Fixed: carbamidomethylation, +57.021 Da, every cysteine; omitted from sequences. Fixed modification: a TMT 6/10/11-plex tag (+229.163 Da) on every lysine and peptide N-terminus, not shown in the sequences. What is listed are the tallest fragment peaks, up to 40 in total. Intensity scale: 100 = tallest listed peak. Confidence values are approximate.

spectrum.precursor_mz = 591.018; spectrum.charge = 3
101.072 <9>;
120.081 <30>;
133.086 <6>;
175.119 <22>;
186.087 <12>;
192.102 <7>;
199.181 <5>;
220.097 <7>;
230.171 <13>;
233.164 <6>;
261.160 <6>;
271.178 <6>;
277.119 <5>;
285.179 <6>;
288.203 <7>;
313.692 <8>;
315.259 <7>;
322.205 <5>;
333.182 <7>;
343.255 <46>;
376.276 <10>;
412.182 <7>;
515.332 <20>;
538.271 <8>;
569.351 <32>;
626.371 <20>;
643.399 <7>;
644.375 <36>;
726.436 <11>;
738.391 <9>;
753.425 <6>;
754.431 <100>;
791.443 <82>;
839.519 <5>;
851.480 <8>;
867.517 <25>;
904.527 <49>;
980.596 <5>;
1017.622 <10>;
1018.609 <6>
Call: IPEGQILFENLLR
Confidence in the match: high
Other possibilities: none in contention
Mods: only the fixed ones
Chemical formula: C79[13C]4H136N19[15N]O22
Calculated mass: 1770.0243 Da
Matched intensity: 83%
Bond coverage: 10 of 12
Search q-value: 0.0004
Precursor neutral mass: 1770.032 Da
Residues whose order the peaks leave open: P2-E3, N10-L11
Fragment ions: 175.119 [y1] | 288.203 [y2] | 515.332 [y4] | 644.375 [y5] | 791.443 [y6] | 904.527 [y7] | 343.255 [b1] | 569.351 [b3] | 626.371 [b4] | 754.431 [b5] | 867.517 [b6] | 980.596 [b7] | 271.178 [y2-NH3] | 315.259 [a1] | 726.436 [a5] | 839.519 [a6] | 186.087 [int(GQ)] | 233.164 [int(LF-CO)] | 261.160 [int(LF)] | 277.119 [int(FE)] | 412.182 [int(PEGQ)] | 101.072 [immonium Q] | 120.081 [immonium F] | 230.171 [tag ion]

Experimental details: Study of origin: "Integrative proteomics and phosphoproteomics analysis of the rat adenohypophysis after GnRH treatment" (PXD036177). The sample originates from Rattus norvegicus. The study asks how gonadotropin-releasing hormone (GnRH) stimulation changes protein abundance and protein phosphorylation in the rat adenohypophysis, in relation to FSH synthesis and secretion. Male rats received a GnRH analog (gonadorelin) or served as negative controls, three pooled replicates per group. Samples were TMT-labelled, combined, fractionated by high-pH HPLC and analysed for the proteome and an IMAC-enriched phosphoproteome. Recorded for this sample: material: adenohypophysis; multiplexed conditions: negative control and GnRH (gonadorelin) treated. The protease here was trypsin. Run on Q Exactive HF, fragmented with HCD.